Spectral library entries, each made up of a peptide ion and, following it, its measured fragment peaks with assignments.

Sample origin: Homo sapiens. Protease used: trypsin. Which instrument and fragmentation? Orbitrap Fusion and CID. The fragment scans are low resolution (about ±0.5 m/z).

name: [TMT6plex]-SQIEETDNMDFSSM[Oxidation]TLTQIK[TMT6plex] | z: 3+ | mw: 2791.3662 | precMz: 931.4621
Peak m/z | Height % | label
376.33 | 26 | y1
377.26 | 5 | y1 isotope
489.38 | 19 | y2
490.38 | 5 | y2 isotope
532.50 | 8 | 
541.43 | 4 | b3-NH3
558.14 | 4 | 
582.11 | 5 | 
590.97 | 3 | 
617.38 | 7 | y3
618.54 | 4 | y3 isotope
687.37 | 4 | b4
706.45 | 4 | 
718.37 | 15 | y4
719.45 | 6 | y4 isotope
799.19 | 3 | 
813.64 | 5 | 
816.24 | 5 | 
831.41 | 5 | 
861.37 | 4 | 
874.78 | 4 | 
878.07 | 9 | 
881.69 | 3 | 
890.49 | 4 | 
895.48 | 7 | 
899.61 | 29 | b6-H2O
901.51 | 3 | 
904.55 | 7 | 
906.95 | 3 | 
910.13 | 7 | 
911.25 | 5 | 
913.00 | 5 | 
913.94 | 8 | 
915.37 | 5 | 
917.13 | 4 | 
919.88 | 9 | 
922.68 | 3 | 
963.67 | 5 | 
972.63 | 11 | b15-H2O++
974.03 | 3 | 
981.33 | 4 | 
988.23 | 4 | 
1029.23 | 28 | b16-H2O++
1038.20 | 3 | b16++
1043.90 | 4 | 
1070.96 | 3 | 
1079.27 | 6 | 
1080.06 | 7 | 
1088.75 | 17 | b17++
1143.70 | 3 | 
1144.60 | 6 | 
1146.31 | 3 | 
1152.85 | 6 | 
1200.54 | 11 | b19-H2O++ or b19-NH3++
1209.36 | 100 | b19++
1210.86 | 8 | 
1277.39 | 5 | 
1278.37 | 5 | 
1392.46 | 4 | 
1539.72 | 7 | b11
1540.69 | 6 | b11 isotope
1612.90 | 6 | 
1613.88 | 5 | 
1626.77 | 3 | b12
Estimated probability: 98%

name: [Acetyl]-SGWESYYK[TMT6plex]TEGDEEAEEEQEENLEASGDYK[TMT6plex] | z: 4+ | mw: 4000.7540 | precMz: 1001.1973
Peak m/z | Height % | label
376.29 | 26 | y1
502.34 | 11 | b4
539.30 | 44 | y2
540.25 | 10 | y2 isotope
636.95 | 27 | b8++
654.34 | 34 | y3
678.26 | 14 | 
684.28 | 10 | 
711.33 | 72 | y4
712.43 | 13 | y4 isotope
734.15 | 28 | b6-H2O
742.86 | 27 | 
752.00 | 20 | b10++
780.54 | 14 | b11++
798.50 | 56 | y5
869.36 | 27 | y6
870.60 | 12 | 
902.35 | 13 | b13++
915.14 | 16 | b7
935.42 | 16 | y14++
945.31 | 9 | 
947.40 | 23 | 
957.63 | 14 | 
967.04 | 30 | b14++
968.94 | 20 | 
974.09 | 13 | 
979.94 | 45 | 
983.29 | 13 | 
1024.37 | 13 | 
1025.33 | 28 | 
1026.35 | 14 | 
1035.52 | 20 | y16++
1045.25 | 19 | 
1062.69 | 12 | 
1066.55 | 10 | 
1067.18 | 14 | b16++
1068.79 | 36 | 
1074.83 | 12 | 
1084.02 | 13 | 
1097.82 | 31 | 
1099.86 | 12 | y17++
1110.50 | 11 | 
1111.24 | 9 | 
1119.04 | 16 | 
1125.06 | 14 | 
1130.99 | 11 | 
1131.93 | 11 | 
1155.20 | 23 | 
1167.58 | 9 | y26+++
1209.71 | 47 | 
1241.18 | 10 | 
1242.05 | 13 | 
1250.60 | 65 | y20++
1272.30 | 30 | 
1273.34 | 15 | 
1315.08 | 14 | y21++
1324.37 | 14 | b20++
1325.13 | 15 | 
1503.03 | 100 | b23++
1567.12 | 12 | b24++
1567.78 | 17 | 
1602.72 | 10 | b25++
1603.56 | 13 | 
1732.56 | 12 | b28++
Estimated probability: 99%